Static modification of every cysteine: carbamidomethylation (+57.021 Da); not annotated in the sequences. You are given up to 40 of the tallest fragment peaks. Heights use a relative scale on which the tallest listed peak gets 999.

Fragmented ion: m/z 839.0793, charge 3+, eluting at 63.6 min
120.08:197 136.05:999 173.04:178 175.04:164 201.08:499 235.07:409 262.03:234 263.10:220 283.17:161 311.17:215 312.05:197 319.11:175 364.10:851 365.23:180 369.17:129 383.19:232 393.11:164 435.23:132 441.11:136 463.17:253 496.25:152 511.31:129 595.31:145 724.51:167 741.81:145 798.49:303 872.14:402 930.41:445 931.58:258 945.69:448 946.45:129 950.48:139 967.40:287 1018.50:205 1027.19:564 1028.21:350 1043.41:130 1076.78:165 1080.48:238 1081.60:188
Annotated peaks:
175.04  y1
383.19  y3
496.25  y4
595.31  y5
724.51  y6
967.40  y8
1080.48  y9
741.81  y13(2+)
798.49  y14(2+)
872.14  y15(2+)
945.69  y16(2+)
1027.19  y17(2+)
1076.78  y18(2+)
201.08  b2
364.10  b3
463.17  b4
950.48  y8-NH3
173.04  a2
435.23  a4
1018.50  y17-NH3(2+) or y17-H2O(2+)
120.08  immonium F
136.05  immonium Y
365.23  b3 isotope
1081.60  y9 isotope
Sequence: AEYVYFFNNTSVIQDEVLAHR (0.99)
Modified residues: none
Molecular formula: C115H167N29O35
Calculated monoisotopic mass: 2514.2179 Da
Error: -0.7 ppm
Cleavages seen: 14 of 20
Peptide ends: one end was not made by the enzyme
Order not shown by the fragments: A1-E2, N9-V12, Q14-D15, A19-H20

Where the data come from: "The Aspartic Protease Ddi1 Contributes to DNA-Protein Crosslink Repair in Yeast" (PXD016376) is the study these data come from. Sample organism: Saccharomyces cerevisiae. The sample: material: chromatin fraction. Cleaved with trypsin. Spectra from Orbitrap Fusion, fragmentation method HCD. The fragment scans are low resolution (about ±0.5 m/z).